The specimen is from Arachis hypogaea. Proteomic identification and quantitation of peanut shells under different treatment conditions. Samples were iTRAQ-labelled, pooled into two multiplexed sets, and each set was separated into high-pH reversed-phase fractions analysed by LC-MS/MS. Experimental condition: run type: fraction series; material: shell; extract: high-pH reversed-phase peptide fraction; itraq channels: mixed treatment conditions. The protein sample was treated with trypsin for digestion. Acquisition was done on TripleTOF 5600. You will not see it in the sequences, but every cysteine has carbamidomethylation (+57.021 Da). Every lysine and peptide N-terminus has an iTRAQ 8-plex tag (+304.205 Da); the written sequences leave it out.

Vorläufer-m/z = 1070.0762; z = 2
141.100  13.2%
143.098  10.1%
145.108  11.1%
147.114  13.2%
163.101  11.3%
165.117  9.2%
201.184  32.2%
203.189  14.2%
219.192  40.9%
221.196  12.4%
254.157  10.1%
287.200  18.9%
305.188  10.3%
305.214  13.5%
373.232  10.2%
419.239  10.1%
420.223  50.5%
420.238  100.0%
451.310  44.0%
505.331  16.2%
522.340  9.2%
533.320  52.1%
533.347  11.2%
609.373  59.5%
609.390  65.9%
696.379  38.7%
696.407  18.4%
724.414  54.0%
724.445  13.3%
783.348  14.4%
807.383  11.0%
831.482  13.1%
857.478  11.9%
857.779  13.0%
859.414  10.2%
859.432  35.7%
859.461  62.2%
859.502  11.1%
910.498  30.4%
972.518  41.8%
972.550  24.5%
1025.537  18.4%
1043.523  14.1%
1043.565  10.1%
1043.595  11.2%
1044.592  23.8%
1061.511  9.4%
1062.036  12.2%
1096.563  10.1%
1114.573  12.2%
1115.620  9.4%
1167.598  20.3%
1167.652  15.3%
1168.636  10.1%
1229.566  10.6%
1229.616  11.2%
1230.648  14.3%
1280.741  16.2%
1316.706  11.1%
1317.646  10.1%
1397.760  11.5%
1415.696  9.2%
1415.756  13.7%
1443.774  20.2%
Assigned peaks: 451.310 is y1, 609.390 is y3, 724.414 is y4, 910.498 is y6, 1025.537 is y7, 1096.563 is y8, 1167.598 is y9, 1443.774 is y11, 420.238 is b1, 533.320 is b2, 696.379 is b3, 859.461 is b4, 972.550 is b5, 1043.565 is b6, 1229.616 is b8, 1415.756 is b10, 505.331 is a2
Candidate: DIYYIAADSVN[+0.9840]SAK (99%)
Modifications: deamidation on N11; Calculated monoisotopic mass: 2138.1357 Da; Precursor error: +1.0 ppm; Bonds covered: 11 of 13; Neutral mass: 2138.138 Da; Residues the ladder does not order: S9-V10, S12-A13